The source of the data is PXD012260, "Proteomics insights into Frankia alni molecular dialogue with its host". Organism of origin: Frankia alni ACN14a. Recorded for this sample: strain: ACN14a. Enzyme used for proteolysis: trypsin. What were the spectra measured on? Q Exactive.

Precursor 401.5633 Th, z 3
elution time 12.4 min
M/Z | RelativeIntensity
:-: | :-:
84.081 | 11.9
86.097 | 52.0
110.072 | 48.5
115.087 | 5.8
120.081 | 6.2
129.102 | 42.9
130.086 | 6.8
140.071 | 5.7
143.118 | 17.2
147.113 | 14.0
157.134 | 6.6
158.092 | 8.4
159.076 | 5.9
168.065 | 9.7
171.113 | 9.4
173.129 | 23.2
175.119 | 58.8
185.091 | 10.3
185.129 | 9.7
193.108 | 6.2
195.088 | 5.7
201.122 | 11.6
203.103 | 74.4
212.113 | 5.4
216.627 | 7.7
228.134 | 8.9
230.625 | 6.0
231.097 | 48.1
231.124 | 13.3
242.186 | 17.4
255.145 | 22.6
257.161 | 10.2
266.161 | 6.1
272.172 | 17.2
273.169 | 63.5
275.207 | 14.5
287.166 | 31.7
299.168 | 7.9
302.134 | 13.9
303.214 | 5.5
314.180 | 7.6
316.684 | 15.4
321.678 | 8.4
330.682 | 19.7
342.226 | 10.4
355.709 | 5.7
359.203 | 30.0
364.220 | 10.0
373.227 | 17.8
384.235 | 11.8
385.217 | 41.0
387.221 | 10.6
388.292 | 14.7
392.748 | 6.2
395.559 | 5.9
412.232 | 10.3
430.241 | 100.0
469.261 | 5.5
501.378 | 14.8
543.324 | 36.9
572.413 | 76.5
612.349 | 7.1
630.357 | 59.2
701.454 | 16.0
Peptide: HKHGLSLASPR (near certain, 99%)
Modified residues: none; Calculated monoisotopic mass: 1201.6680 Da; Precursor mass error: +0.1 ppm; Bond coverage: 8 of 10; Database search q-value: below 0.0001; Source protein: Pup--protein ligase (pafA, Q0RLT2); Residues: 339-349; Species: Frankia alni
Fragment matches: imm K-NH3 84.081, imm L/I 86.097, imm H 110.072, internal GL-CO 143.118, internal LA-CO 157.134, y1-NH3 158.092, internal AS 159.076, internal GL 171.113, internal LS-CO 173.129, y1 175.119, internal SP 185.091, internal LA 185.129, b3-H2O^2 193.108, internal HG 195.088, internal LS 201.122, b4^2 230.625, y2-NH3 255.145, b2 266.161, y2 272.172, b5^2 287.166, b6-H2O^2 321.678, b6^2 330.682, y3 359.203, b7^2 387.221, precursor-H2O^3 395.559, y4-H2O 412.232, y4 430.241, y9^2 469.261, y5 543.324, y6-H2O 612.349, y6 630.357
Likely co-fragmented peptide: TEALLKK/2 at m/z 401.76, with y1 147.113, b2 231.097, y2 275.207, b3 302.134, y3 388.292, y4 501.378, y5 572.413, y6 701.454